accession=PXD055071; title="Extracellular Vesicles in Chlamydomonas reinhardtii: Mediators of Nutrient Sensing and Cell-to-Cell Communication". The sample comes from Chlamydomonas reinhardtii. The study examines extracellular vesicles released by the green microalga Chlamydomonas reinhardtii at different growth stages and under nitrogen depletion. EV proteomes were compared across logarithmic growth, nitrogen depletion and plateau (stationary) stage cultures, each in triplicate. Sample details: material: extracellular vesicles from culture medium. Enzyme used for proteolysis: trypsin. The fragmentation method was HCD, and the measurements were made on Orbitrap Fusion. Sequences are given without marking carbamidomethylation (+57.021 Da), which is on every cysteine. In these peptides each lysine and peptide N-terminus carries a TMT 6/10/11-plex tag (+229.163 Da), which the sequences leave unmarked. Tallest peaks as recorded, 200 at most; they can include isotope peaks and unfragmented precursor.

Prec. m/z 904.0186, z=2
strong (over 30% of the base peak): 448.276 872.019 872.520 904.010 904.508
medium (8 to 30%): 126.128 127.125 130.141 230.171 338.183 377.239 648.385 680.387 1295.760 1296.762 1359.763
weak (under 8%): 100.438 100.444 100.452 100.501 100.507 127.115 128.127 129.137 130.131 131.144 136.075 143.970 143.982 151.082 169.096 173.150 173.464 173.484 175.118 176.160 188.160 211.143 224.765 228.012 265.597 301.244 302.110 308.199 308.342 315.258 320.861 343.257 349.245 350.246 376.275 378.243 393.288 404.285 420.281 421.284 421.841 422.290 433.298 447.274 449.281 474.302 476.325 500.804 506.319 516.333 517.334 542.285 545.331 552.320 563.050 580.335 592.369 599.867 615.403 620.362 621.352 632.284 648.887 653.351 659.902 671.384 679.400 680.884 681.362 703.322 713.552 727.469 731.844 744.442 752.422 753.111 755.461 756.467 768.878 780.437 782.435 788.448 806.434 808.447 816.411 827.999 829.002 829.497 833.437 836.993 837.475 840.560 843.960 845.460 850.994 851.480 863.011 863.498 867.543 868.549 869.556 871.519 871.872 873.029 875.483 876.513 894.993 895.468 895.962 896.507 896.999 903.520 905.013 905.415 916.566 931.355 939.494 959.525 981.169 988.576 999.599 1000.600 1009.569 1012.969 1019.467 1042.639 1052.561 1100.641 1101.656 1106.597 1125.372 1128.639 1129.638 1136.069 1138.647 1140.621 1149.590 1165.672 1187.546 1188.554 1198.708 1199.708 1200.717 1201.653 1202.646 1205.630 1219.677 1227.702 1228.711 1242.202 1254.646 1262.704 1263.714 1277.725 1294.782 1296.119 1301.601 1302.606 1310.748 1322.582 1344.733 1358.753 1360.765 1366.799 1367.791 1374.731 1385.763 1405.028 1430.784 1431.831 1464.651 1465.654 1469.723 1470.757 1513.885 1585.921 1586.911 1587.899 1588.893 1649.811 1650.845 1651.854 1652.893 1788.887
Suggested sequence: FAPPLLMEVM(+15.99)GK
ID confidence: confident
Next best: -
Elemental formula: C78[13C]8H141N15[15N]2O20S2
Theoretical neutral mass: 1806.0189 Da
Precursor error: +2.1 ppm
Share of listed intensity explained: 67%
Neutral mass: 1806.023 Da
Explained peaks: 126.13 reporter, 127.13 reporter, 128.13 reporter, 129.14 reporter, 130.13 reporter, 130.14 reporter, 131.14 reporter, 230.17 intact tag, 308.20 internal PPL, 349.25 a1, 350.25 a1 isotope, 376.28 y1, 377.24 b1, 378.24 b1 isotope, 420.28 a2, 421.28 internal PPLL, 422.29 internal PPLL isotope, 433.30 y2, 448.28 b2, 449.28 b2 isotope, 516.33 y3-CH4SO, 517.33 y3-CH4SO isotope, 545.33 b3, 552.32 internal PPLLM, 580.34 y3, 615.40 y4-CH4SO, 648.39 y10-CH4SO++, 648.89 y10-CH4SO++ isotope, 671.38 y10-H2O++, 679.40 y4, 680.39 y10++, 680.88 y10++ isotope, 681.36 internal PPLLME, 727.47 a5, 744.44 y5-CH4SO, 755.46 b5, 756.47 b5 isotope, 808.45 y5, 840.56 a6, 868.55 b6, 869.56 b6 isotope, 872.02 precursor-CH4SO++, 872.52 precursor-CH4SO++ isotope, 873.03 precursor-CH4SO++ 2nd isotope, 875.48 y6-CH4SO, 939.49 y6, 988.58 y7-CH4SO, 999.60 b7, 1000.60 b7 isotope, 1052.56 y7, 1100.64 a8, 1101.66 y8-CH4SO, 1128.64 b8, 1129.64 b8 isotope, 1165.67 y8, 1198.71 y9-CH4SO, 1199.71 a9, 1200.72 a9 isotope, 1227.70 b9, 1228.71 b9 isotope, 1262.70 y9, 1263.71 y9 isotope, 1295.76 y10-CH4SO, 1296.76 y10-CH4SO isotope, 1359.76 y10, 1360.77 y10 isotope, 1366.80 y11-CH4SO, 1367.79 y11-CH4SO isotope, 1374.73 b10, 1430.78 y11